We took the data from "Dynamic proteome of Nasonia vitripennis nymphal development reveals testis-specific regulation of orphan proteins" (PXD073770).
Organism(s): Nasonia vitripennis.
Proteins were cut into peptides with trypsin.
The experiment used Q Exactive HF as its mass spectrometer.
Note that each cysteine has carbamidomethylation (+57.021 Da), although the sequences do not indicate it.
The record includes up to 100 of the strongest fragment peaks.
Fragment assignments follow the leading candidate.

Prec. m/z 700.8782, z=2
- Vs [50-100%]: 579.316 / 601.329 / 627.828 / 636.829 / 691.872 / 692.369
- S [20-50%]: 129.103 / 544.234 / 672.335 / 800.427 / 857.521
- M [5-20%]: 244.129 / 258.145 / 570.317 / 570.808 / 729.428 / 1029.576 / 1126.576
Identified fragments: 601.33 is y5 | 729.43 is y6 | 857.52 is y7 | 1029.58 is y9 | 579.32 is y10(2+) | 636.83 is y11(2+) | 244.13 is b2 | 544.23 is b5 | 672.34 is b6 | 800.43 is b7 | 1126.58 is b10 | 627.83 is b11(2+) | 129.10 is y1-H2O | 258.15 is y2-NH3 | 570.32 is y10-H2O(2+) | 570.81 is y10-NH3(2+) | 691.87 is precursor-H2O(2+) | 692.37 is precursor-NH3(2+)
Peptide call: KDQGDKKPTQQK
How sure: confident, 99%
Precursor error: -0.1 ppm
Share of listed intensity explained: 100%
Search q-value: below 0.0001
Neutral mass: 1399.742 Da